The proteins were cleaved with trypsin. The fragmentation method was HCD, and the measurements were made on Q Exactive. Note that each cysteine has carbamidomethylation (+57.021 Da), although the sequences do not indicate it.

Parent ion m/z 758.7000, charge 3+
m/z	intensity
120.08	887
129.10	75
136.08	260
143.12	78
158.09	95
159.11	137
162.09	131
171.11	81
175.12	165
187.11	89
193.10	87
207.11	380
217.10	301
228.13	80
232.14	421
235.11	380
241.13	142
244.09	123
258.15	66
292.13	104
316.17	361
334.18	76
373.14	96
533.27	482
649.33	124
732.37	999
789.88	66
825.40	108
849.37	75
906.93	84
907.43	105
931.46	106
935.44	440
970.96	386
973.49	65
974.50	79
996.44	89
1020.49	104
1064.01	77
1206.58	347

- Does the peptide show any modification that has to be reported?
  No, there is none to report.

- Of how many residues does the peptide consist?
  The peptide is 21 residues long.

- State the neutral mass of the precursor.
  2273.078 Da, the result of (m/z minus 1.00728) times 3.

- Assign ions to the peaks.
  * 175.12 = y1
* 232.14 = y2
* 533.27 = y5
* 849.37 = y8
* 996.44 = y9
* 1206.58 = y11
* 732.37 = y13++
* 789.88 = y14++
* 825.40 = y15++
* 906.93 = y16++
* 935.44 = y17++
* 970.96 = y18++
* 1020.49 = y19++
* 1064.01 = y20++
* 235.11 = b2
* 334.18 = b3
* 158.09 = y1-NH3
* 217.10 = b2-H2O
* 316.17 = b3-H2O
* 207.11 = a2
* 143.12 = internal VA-CO
* 159.11 = internal SV-CO
* 171.11 = internal VA
* 187.11 = internal SV
* 228.13 = internal VAG
* 258.15 = internal TR
* 292.13 = internal AGY
* 120.08 = imm(F)
* 136.08 = imm(Y)
* 907.43 = y16++ 13C

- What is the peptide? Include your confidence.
  FSVAGYADTRPIFSNDTAEGR - confident, 99%